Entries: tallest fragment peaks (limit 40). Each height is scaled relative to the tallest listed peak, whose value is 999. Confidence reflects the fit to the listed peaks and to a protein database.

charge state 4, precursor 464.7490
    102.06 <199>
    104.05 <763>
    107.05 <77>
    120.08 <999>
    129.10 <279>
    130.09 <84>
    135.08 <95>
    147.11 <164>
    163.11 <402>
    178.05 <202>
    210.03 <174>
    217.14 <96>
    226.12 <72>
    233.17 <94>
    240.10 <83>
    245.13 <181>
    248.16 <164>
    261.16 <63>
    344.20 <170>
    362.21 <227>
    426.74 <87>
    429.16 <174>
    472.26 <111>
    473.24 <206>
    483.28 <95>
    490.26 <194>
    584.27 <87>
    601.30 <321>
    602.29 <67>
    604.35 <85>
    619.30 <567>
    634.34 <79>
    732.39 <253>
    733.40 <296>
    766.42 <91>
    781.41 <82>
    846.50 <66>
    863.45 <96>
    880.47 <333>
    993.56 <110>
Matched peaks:
* 102.06 = immonium E
* 104.05 = immonium M
* 120.08 = immonium F
* 129.10 = y1-H2O
* 130.09 = y1-NH3
* 147.11 = y1
* 217.14 = int PF-CO
* 233.17 = int FL-CO
* 245.13 = int PF
* 248.16 = y2
* 261.16 = int FL
* 344.20 = y3-H2O
* 362.21 = y3
* 472.26 = y4-H2O
* 473.24 = y4-NH3
* 490.26 = y4
* 601.30 = y5-H2O
* 604.35 = int PFVFL
* 619.30 = y5
* 634.34 = b5
* 732.39 = y6
* 733.40 = b6
* 863.45 = b7-NH3
* 880.47 = b7
* 993.56 = b8
Top hit: FNKPFVFLMIEQNTK [0.99]
PTMs: none | Intensity explained: 77% | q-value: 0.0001 | Source protein: Alpha-1-antitrypsin (SERPINA1, P01009) | Position in protein: 390-404 | Observed mass: 1854.967 Da

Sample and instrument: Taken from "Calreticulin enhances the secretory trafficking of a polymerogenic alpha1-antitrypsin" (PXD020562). organism=Homo sapiens. Experimental condition: strain: Huh7.5; material: hepatoma cells; treatment: transfected with eYFP-ATZ; extract: GFP-Trap pull-down of eYFP-ATZ. Protease: trypsin. Which fragmentation method? HCD.